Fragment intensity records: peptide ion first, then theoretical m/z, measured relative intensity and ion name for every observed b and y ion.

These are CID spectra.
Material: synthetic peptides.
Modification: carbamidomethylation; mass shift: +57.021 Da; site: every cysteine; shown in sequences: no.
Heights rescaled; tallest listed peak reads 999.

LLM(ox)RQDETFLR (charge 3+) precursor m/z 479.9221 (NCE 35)
175.119 20 y1+
227.175 130 b2+
268.663 10 y4++
288.203 50 y2+
329.689 30 b5++
374.211 20 b3+
387.202 200 b6++
390.698 20 y6++
435.271 180 y3+
451.724 270 b7++
454.727 20 y7++
502.247 60 b8++
530.312 30 b4+
532.778 100 y8++
536.319 210 y4+
575.782 50 b9++
606.296 999 y9++
658.370 20 b5+
662.838 370 y10++
665.362 90 y5+
773.397 20 b6+
780.389 30 y6+
902.440 10 b7+

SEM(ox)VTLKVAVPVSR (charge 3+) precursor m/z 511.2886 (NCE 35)
217.082 30 b2+
229.640 270 y4++
262.151 30 y2+
279.174 50 y5++
361.219 50 y3+
364.117 30 b3+
403.210 30 b7++
428.274 20 y8++
452.744 90 b8++
458.272 999 y4+
463.186 40 b4+
484.816 10 y9++
488.263 260 b9++
535.340 40 y10++
537.797 240 b10++
557.341 170 y5+
564.233 30 b5+
584.874 50 y11++
586.323 20 b11++
628.378 120 y6+
635.857 10 b12++
658.392 330 y12++
677.317 90 b6+
727.446 40 y7+
805.412 30 b7+
904.481 30 b8+
975.518 90 b9+
1074.586 90 b10+

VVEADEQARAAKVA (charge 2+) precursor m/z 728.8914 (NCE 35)
317.218 40 y3+
328.187 30 b3+
388.255 20 y4+
399.224 20 b4+
459.293 20 y5+
472.270 30 y9++
499.749 50 b9++
514.251 50 b5+
535.267 70 b10++
565.302 100 y11++
570.786 60 b11++
615.394 80 y6+
629.823 200 y12++
634.833 90 b12++
643.293 50 b6+
679.357 70 y13++
684.367 999 b13++
686.431 90 y7+
771.352 30 b7+
814.489 60 y8+
842.389 40 b8+
943.532 130 y9+
998.490 80 b9+
1058.559 60 y10+
1069.527 80 b10+
1129.596 50 y11+
1140.564 559 b11+
1258.639 60 y12+
1268.659 50 b12+

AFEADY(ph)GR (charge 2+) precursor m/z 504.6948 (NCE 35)
175.119 30 y1+
219.113 500 b2+
232.140 80 y2+
295.602 60 y4++
348.155 300 b3+
395.642 250 y6++
419.193 190 b4+
469.176 160 y7++
475.170 220 y3+
534.219 120 b5+
590.197 450 y4+
661.234 999 y5+
777.249 40 b6+
790.277 739 y6+

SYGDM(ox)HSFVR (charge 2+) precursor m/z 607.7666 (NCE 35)
175.119 20 y1+
251.103 70 b2+
274.187 40 y2+
308.124 30 b3+
323.177 20 y5++
396.695 110 y6++
397.642 40 b7++
421.256 120 y3+
423.151 70 b4+
454.208 80 y7++
482.719 999 y8++
508.288 290 y4+
564.251 160 y9++
570.186 50 b5+
645.347 220 y5+
707.245 100 b6+
792.382 150 y6+
794.277 80 b7+
907.409 30 y7+
941.346 40 b8+
964.431 290 y8+
1040.414 120 b9+

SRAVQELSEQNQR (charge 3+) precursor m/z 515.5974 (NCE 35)
175.119 40 y1+
271.656 40 b5++
273.143 50 y4++
303.178 110 y2+
336.177 120 b6++
337.664 90 y5++
381.180 350 y6++
392.719 999 b7++
414.246 70 b4+
417.220 360 y3+
436.235 500 b8++
437.723 150 y7++
500.757 280 b9++
502.244 60 y8++
542.305 70 b5+
545.279 490 y4+
564.786 470 b10++
566.273 50 y9++
621.807 200 b11++
651.326 10 y11++
671.347 300 b6+
674.322 350 y5+
685.837 140 b12++
761.354 789 y6+
784.431 250 b7+
871.463 90 b8+
874.438 30 y7+
1000.506 20 b9+
1003.480 20 y8+

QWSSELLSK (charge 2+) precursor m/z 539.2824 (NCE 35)
234.145 444 y2+
315.145 111 b2+
347.229 333 y3+
460.313 555 y4+
589.356 333 y5+
676.388 444 y6+
763.420 999 y7+

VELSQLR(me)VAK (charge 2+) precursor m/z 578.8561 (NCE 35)
218.150 40 y2+
229.118 220 b2+
317.218 50 y3+
342.202 50 b3+
364.742 20 y6++
408.259 90 y7++
420.751 40 b7++
429.234 20 b4+
464.801 999 y8++
470.285 40 b8++
487.335 130 y4+
505.803 30 b9++
529.322 250 y9++
557.293 50 b5+
600.419 170 y5+
670.377 20 b6+
728.478 150 y6+
815.510 390 y7+
840.494 80 b7+
928.594 300 y8+
939.562 120 b8+
1010.599 270 b9+
1057.636 10 y9+

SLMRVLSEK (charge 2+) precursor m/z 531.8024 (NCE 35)
201.123 60 b2+
244.636 30 b4++
276.155 90 y2+
294.170 10 b5++
350.712 10 b6++
363.187 460 y3+
366.224 20 y6++
394.228 10 b7++
431.744 250 y7++
458.750 50 b8++
476.271 160 y4+
488.265 260 b4+
575.340 100 y5+
587.333 140 b5+
700.417 789 b6+
731.441 120 y6+
787.449 370 b7+
862.482 270 y7+
916.492 999 b8+

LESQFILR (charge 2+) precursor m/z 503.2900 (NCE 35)
175.119 10 y1+
243.134 410 b2+
288.203 200 y2+
330.166 60 b3+
338.711 20 y5++
382.227 70 y6++
401.287 130 y3+
446.748 150 y7++
458.225 90 b4+
548.355 220 y4+
605.293 50 b5+
676.414 80 y5+
718.377 80 b6+
763.446 999 y6+
892.489 60 y7+